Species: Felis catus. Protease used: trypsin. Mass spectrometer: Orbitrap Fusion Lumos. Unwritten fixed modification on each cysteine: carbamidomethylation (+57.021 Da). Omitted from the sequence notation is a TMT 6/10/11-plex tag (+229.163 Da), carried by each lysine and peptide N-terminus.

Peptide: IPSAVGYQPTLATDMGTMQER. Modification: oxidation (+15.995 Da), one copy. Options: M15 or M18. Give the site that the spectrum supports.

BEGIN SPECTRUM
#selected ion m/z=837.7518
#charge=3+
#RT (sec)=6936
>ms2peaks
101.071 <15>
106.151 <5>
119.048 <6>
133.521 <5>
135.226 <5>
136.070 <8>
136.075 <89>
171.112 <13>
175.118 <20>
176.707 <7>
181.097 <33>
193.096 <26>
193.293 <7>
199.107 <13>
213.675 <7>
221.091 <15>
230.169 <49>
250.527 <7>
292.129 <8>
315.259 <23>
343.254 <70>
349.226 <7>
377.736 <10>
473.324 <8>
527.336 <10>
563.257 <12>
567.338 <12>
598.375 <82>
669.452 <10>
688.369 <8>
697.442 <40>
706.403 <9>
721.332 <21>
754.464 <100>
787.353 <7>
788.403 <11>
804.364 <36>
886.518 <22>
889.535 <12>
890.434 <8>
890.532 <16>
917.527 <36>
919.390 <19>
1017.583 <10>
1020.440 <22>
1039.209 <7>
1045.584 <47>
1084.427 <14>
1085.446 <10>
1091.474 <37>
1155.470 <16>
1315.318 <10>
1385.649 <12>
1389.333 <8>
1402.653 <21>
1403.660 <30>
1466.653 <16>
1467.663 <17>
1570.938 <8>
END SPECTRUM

It is on M15, making the peptide IPSAVGYQPTLATDM[+15.9949]GTMQER. y4 at 563.257 and y6 at 721.332: consistent with M15, not with M18.

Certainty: very high
Assignments: {"imm. Q": 101.071, "imm. Y": 136.075, "int AV": 171.112, "y1": 175.118, "int PT-H2O": 181.097, "int GY-CO": 193.096, "int PT": 199.107, "int GY": 221.091, "whole tag": 230.169, "int YQ": 292.129, "a1": 315.259, "b1": 343.254, "b3": 527.336, "y4": 563.257, "b4": 598.375, "a5": 669.452, "b5": 697.442, "y6": 721.332, "b6": 754.464, "y7-CH4SO": 804.364, "a7": 889.535, "b7": 917.527, "y8-CH4SO": 919.390, "a8": 1017.583, "y9-CH4SO": 1020.440, "b8": 1045.584, "y9": 1084.427, "y10-CH4SO": 1091.474, "y10": 1155.470, "y13-CH4SO": 1402.653, "y13-CH4SO isotope": 1403.660, "y13": 1466.653, "y13 isotope": 1467.663}